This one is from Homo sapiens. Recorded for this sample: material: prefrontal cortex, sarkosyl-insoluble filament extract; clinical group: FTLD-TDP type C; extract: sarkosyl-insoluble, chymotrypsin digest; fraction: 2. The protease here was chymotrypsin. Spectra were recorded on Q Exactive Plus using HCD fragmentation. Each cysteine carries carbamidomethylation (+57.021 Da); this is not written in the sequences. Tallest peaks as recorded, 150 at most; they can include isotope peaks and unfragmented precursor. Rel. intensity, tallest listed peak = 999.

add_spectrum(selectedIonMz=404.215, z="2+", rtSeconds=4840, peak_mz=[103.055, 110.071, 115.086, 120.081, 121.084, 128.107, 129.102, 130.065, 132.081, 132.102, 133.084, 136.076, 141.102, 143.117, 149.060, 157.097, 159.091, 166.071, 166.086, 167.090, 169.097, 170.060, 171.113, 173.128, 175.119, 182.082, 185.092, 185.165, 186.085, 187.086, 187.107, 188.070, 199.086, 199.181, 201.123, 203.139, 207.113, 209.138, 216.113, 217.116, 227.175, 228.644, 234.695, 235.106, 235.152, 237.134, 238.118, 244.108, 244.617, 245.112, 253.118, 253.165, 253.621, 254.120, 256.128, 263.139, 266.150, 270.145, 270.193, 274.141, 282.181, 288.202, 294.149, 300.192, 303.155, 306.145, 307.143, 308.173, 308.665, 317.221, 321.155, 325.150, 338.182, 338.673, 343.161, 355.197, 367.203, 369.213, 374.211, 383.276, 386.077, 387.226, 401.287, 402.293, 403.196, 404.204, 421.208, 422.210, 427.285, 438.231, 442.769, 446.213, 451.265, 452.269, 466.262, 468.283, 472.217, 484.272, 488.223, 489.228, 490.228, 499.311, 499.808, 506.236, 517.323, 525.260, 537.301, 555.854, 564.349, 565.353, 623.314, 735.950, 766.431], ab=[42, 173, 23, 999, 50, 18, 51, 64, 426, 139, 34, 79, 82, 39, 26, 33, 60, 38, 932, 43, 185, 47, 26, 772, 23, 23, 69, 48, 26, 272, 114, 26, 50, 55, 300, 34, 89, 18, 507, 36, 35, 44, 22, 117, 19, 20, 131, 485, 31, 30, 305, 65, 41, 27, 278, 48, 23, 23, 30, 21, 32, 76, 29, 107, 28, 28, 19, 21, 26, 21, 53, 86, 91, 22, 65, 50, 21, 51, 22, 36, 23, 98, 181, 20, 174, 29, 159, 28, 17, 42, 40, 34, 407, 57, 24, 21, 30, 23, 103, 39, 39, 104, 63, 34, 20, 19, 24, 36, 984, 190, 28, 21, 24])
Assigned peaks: y1 166.086, y2 253.118, y4 421.208, b2 201.123, b3 300.192, b4 387.226, b5 484.272, y2-H2O 235.106, y3-H2O 306.145, y4-H2O 403.196, b3-H2O 282.181, b4-H2O 369.213, b5-H2O 466.262, b6-H2O 537.301, a2 173.128, internal-SPA-H2O 238.118, internal-SPA 256.128, internal-SPAS 343.161, internal-VSPA 355.197, imm(F) 120.081, imm(F)+i 121.084, y1+i 167.090, y2+i 254.120, y4-H2O+i 404.204, y4+i 422.210
Peptide matches:
1. SLVSPASF | very strong
Mods: none
Molecular formula: C37H58N8O12
Calculated mass: 806.4174 Da
Intensity explained: 41%
Backbone bonds with an ion: 6 of 7
Residues whose order the peaks leave open: S1-L2